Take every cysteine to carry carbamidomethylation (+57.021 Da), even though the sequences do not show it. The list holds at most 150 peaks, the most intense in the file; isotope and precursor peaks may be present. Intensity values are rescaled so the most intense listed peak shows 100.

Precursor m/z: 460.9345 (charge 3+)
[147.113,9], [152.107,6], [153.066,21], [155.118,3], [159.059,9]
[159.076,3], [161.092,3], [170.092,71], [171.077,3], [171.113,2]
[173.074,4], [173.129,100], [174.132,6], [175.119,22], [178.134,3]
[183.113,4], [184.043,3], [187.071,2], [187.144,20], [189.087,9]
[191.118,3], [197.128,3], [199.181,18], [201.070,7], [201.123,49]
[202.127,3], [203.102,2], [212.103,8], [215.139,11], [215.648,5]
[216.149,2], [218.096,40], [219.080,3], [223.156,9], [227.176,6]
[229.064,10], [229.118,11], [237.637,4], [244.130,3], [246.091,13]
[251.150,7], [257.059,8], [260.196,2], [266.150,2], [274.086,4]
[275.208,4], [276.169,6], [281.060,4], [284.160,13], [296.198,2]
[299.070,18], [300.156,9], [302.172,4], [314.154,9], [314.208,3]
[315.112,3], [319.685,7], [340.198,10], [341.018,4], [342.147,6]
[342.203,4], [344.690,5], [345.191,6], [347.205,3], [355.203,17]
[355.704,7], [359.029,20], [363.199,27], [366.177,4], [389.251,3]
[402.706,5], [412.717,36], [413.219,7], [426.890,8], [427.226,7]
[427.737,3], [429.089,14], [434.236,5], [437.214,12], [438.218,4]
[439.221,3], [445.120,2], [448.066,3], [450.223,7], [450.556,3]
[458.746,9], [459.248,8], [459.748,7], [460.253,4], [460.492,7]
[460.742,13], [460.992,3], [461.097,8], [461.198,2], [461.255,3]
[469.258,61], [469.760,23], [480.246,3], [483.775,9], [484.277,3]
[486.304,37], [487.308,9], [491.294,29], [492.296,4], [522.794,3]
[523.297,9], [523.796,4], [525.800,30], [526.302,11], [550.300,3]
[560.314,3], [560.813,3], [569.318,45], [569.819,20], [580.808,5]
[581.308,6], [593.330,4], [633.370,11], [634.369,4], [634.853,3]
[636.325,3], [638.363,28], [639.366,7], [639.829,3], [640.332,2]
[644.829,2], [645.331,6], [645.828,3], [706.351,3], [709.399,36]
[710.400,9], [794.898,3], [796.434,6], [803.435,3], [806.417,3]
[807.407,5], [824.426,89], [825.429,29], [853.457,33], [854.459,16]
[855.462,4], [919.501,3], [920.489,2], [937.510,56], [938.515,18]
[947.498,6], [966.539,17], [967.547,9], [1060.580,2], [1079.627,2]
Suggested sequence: LTSLLGYFPNKK
Estimated probability: 90%
Calculated mass: 1379.7813 Da
Precursor mass error: +0.3 ppm
Backbone bonds with an ion: 10 of 11
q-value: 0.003
Source protein: DNA repair protein RAD50 (RAD50, Q92878)
Location: 563-574
Taxon: Homo sapiens
Order taken from the database: L1-T2
Peak identities: 147.113 = y1, 187.144 = a2, 197.128 = b2-H2O, 215.139 = b2, 275.208 = y2, 284.160 = b3-H2O, 302.172 = b3, 389.251 = y3, 483.775 = y8++, 484.277 = y8++ iso1, 486.304 = y4, 487.308 = y4 iso1, 633.370 = y5, 634.369 = y5 iso1, 796.434 = y6, 853.457 = y7, 854.459 = y7 iso1, 855.462 = y7 iso2, 966.539 = y8, 967.547 = y8 iso1, 1079.627 = y9

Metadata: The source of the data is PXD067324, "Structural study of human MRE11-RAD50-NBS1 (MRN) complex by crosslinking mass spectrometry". Sample: Homo sapiens. Conditions of this sample: material: purified recombinant MRN complex with ATM and DNA; strain: Expi293F (expression host); treatment: BS3 crosslinking with 80 bp dsDNA, ATP and ATM; extract: in-gel trypsin digest. enzyme=trypsin. Instrument: Orbitrap Exploris 480. Peaks come from MaxQuant's processed lists, in which most multiply charged fragments are given as 1+.